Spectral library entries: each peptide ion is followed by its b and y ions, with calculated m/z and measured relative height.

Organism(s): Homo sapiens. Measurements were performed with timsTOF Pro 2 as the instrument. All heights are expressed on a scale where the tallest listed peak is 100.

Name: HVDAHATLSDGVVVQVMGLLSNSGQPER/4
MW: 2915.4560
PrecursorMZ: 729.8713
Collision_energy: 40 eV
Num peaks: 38
280.632 32 b5^2
316.151 36 b6^2
352.162 22 b3
366.675 20 b7^2
394.188 30 y7^2
401.214 41 y3
423.199 33 b4
524.246 14 b10^2
529.273 41 y4
550.788 28 y10^2
552.757 81 b11^2
560.258 16 b5
586.294 24 y5
602.291 90 b12^2
631.295 34 b6
651.826 100 b13^2
673.326 24 y6
701.360 23 b14^2
732.342 12 b7
765.389 37 b15^2
787.369 53 y7
807.917 33 y15^2
814.923 40 b16^2
845.426 9 b8
874.401 58 y8
880.443 28 b17^2
908.954 31 b18^2
932.458 17 b9
987.485 35 y9
1036.526 14 y20^2
1047.485 14 b10
1100.569 61 y10
1104.507 25 b11
1157.591 17 y11
1203.575 18 b12
1288.631 3 y12
1302.644 16 b13
1387.700 10 y13

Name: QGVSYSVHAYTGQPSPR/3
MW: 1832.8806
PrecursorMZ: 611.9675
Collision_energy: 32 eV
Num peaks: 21
429.709 44 b8^2
456.257 78 y4
557.275 36 y10^2
584.315 18 y5
606.810 36 y11^2
641.337 36 y6
650.326 41 y12^2
689.823 47 b13^2
721.352 50 b7
731.857 34 y13^2
742.384 60 y7
775.373 100 y14^2
824.908 41 y15^2
853.418 27 y16^2
858.410 32 b8
905.448 44 y8
976.485 37 y9
1113.544 22 y10
1378.639 4 b13
1462.707 8 y13
1549.739 4 y14

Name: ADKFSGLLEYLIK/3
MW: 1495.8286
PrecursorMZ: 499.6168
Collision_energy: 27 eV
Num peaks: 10
360.190 61 b7^2
536.344 79 y4
562.785 67 b10^2
606.288 54 b6
665.387 39 y5
713.403 81 y12^2
719.372 53 b7
778.471 100 y6
832.456 48 b8
948.576 17 y8

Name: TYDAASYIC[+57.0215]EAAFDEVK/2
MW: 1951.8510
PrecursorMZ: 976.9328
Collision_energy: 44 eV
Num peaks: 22
265.118 55 b2
375.224 60 y3
380.145 76 b3
451.182 90 b4
490.251 69 y4
522.219 34 b5
609.251 81 b6
637.319 73 y5
708.356 55 y6
772.315 100 b7
779.393 75 y7
885.399 39 b8
908.436 30 y8
1045.430 84 b9
1068.467 55 y9
1174.472 53 b10
1181.551 49 y10
1245.509 36 b11
1344.614 49 y11
1431.646 55 y12
1502.683 40 y13
1573.720 33 y14

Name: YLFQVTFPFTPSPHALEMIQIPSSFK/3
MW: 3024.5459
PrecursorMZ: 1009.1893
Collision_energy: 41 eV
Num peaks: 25
277.155 56 b2
424.223 36 b3
552.282 61 b4
565.298 40 y5
651.350 47 b5
678.382 26 y6
752.398 37 b6
799.424 27 y14^2
806.441 25 y7
842.940 44 y15^2
891.466 50 y16^2
899.466 44 b7
919.525 24 y8
923.980 38 b16^2
941.990 37 y17^2
988.501 4 b17^2
1050.565 13 y9
1064.051 65 y19^2
1110.564 36 b19^2
1137.585 21 y20^2
1188.109 100 y21^2
1237.643 24 y22^2
1244.635 29 b10
1301.672 19 y23^2
1375.207 23 y24^2

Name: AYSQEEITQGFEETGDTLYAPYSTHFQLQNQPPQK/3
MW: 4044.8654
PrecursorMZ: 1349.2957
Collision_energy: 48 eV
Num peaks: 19
372.224 66 y3
469.277 61 y4
579.241 59 b5
708.284 71 b6
821.368 45 b7
906.955 88 y15^2
942.474 59 y16^2
1024.005 100 y17^2
1050.474 36 b9
1080.547 63 y18^2
1107.495 53 b10
1217.095 87 y21^2
1254.564 23 b11
1332.141 73 y23^2
1396.662 83 y24^2
1465.755 8 y12
1498.707 93 y26^2
1613.260 53 y28^2
1669.802 85 y29^2

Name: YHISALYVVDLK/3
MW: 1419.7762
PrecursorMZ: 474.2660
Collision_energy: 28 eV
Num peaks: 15
260.197 52 y2
301.130 47 b2
375.224 53 y3
414.214 56 b3
424.719 66 b7^2
474.292 80 y4
501.246 45 b4
572.283 100 b5
573.361 46 y5
581.301 33 b10^2
685.367 46 b6
736.424 61 y6
848.430 4 b7
849.508 30 y7
1007.577 33 y9

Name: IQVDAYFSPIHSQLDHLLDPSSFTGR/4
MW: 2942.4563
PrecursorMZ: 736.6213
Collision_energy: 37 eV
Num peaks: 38
242.150 15 b2
284.148 11 y5^2
333.188 11 y3
341.218 12 b3
456.245 8 b4
480.257 11 y4
527.282 14 b5
546.788 14 y10^2
567.289 18 y5
615.317 16 y11^2
654.321 8 y6
672.831 16 y12^2
690.346 16 b6
729.373 7 y13^2
743.870 9 b13^2
751.373 100 y7
793.402 15 y14^2
800.412 21 b14^2
836.918 10 y15^2
837.414 24 b7
857.925 11 b15^2
866.400 28 y8
905.448 25 y16^2
924.446 7 b8
926.455 9 b16^2
961.990 6 y17^2
979.484 41 y9
1010.516 50 y18^2
1054.032 28 y19^2
1092.568 10 y10
1097.052 8 b19^2
1127.566 26 y20^2
1134.583 10 b10
1209.098 16 y21^2
1229.627 7 y11
1244.616 10 y22^2
1344.654 7 y12
1358.674 9 b12

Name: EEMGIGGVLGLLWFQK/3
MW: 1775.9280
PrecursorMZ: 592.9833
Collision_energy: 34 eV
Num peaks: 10
422.240 18 y3
447.154 57 b4
560.238 47 b5
608.319 100 y4
721.403 74 y5
773.350 35 b8
834.487 51 y6
891.509 22 y7
1004.593 30 y8
1217.704 26 y11

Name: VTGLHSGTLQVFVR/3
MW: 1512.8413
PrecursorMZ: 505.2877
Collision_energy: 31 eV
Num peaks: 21
274.187 53 y2
381.237 24 y6^2
421.256 39 y3
433.740 51 b9^2
508.288 58 b5
520.324 96 y4
572.317 60 y10^2
595.320 72 b6
620.838 58 b12^2
648.383 42 y5
652.341 32 b7
657.370 23 y12^2
707.894 100 y13^2
753.389 34 b8
761.467 13 y6
862.515 38 y7
866.473 37 b9
919.536 31 y8
994.532 59 b10
1006.568 38 y9
1143.627 29 y10